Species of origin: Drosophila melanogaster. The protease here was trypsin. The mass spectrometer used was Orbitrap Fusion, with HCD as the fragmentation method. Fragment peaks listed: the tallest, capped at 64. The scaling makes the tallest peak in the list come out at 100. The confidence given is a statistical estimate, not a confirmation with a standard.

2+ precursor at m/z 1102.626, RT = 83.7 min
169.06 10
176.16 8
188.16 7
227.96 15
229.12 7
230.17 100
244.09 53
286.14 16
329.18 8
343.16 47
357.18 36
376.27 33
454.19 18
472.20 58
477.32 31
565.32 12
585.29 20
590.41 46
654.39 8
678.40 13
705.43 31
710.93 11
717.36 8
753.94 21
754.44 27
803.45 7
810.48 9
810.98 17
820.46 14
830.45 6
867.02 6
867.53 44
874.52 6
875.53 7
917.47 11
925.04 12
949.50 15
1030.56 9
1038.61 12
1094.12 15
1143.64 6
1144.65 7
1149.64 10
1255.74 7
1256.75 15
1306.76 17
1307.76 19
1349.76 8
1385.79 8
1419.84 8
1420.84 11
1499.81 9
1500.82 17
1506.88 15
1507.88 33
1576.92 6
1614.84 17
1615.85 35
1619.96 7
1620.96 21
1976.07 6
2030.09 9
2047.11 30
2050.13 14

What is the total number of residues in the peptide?
16 residues.

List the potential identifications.
[Acetyl]-SGGLDILSLK[TMT6plex]EDDITK[TMT6plex]
Conf.: very high

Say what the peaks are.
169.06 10 b2-H2O
176.16 8 n/a
188.16 7 n/a
227.96 15 n/a
229.12 7 int. LD
230.17 100 intact tag
244.09 53 b3
286.14 16 int. GLD
329.18 8 a4
343.16 47 int. GGLD
357.18 36 b4
376.27 33 y1
454.19 18 b5-H2O
472.20 58 b5
477.32 31 y2
565.32 12 n/a
585.29 20 b6
590.41 46 y3
654.39 8 n/a
678.40 13 n/a
705.43 31 y4
710.93 11 n/a
717.36 8 int. K[TMT6plex]EDD
753.94 21 y9^2
754.44 27 y9^2+i
803.45 7 n/a
810.48 9 y10^2
810.98 17 y10^2+i
820.46 14 y5
830.45 6 n/a
867.02 6 y11^2
867.53 44 n/a
874.52 6 n/a
875.53 7 n/a
917.47 11 n/a
925.04 12 n/a
949.50 15 y6
1030.56 9 n/a
1038.61 12 n/a
1094.12 15 n/a
1143.64 6 n/a
1144.65 7 n/a
1149.64 10 n/a
1255.74 7 b10
1256.75 15 n/a
1306.76 17 y7
1307.76 19 y7+i
1349.76 8 n/a
1385.79 8 n/a
1419.84 8 y8
1420.84 11 y8+i
1499.81 9 b12
1500.82 17 n/a
1506.88 15 y9
1507.88 33 n/a
1576.92 6 n/a
1614.84 17 b13
1615.85 35 n/a
1619.96 7 y10
1620.96 21 n/a
1976.07 6 n/a
2030.09 9 n/a
2047.11 30 n/a
2050.13 14 n/a